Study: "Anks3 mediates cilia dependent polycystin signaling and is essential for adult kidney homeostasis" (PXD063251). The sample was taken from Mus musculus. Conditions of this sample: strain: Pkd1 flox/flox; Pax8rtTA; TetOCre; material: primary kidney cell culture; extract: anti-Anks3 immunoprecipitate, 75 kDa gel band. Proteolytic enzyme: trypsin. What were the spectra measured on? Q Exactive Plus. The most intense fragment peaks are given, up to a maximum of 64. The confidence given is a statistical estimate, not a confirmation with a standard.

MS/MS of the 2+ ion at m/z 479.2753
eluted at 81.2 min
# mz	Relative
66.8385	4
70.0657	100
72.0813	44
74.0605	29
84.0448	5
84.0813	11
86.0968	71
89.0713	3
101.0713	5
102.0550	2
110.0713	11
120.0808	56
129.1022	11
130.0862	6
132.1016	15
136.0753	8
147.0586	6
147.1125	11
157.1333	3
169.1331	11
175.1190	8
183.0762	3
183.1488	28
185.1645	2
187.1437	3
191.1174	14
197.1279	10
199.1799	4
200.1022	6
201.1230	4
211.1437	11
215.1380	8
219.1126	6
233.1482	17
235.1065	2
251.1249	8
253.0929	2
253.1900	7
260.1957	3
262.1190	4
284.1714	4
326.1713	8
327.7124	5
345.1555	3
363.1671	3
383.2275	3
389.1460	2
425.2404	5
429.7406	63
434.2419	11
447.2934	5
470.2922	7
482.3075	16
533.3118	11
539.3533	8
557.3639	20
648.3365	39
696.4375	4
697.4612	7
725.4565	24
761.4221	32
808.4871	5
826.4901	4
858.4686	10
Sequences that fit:
- VPLDVC(pam)LK (90%)
Molecular formula: C43H76N10O12S; Calculated monoisotopic mass: 956.5365 Da; Bonds covered: 7 of 7; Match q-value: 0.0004; Protein match: Transcription initiation factor TFIID subunit 6 (Taf6, Q62311); Residues: 125-132; Order not fixed by the main ion series: none
Annotated peaks: {"70.0657": "P immonium", "72.0813": "V immonium", "84.0813": "K-NH3 immonium", "86.0968": "L/I immonium", "129.1022": "y1-H2O", "130.0862": "y1-NH3", "147.1125": "y1", "169.1331": "a2", "183.1488": "internal PL-CO", "197.1279": "b2", "211.1437": "internal PL", "260.1957": "y2", "326.1713": "internal PLD", "389.1460": "internal DVC(pam)", "425.2404": "b4", "429.7406": "y7²⁺", "434.2419": "y3", "533.3118": "y4", "648.3365": "y5", "761.4221": "y6", "858.4686": "y7"}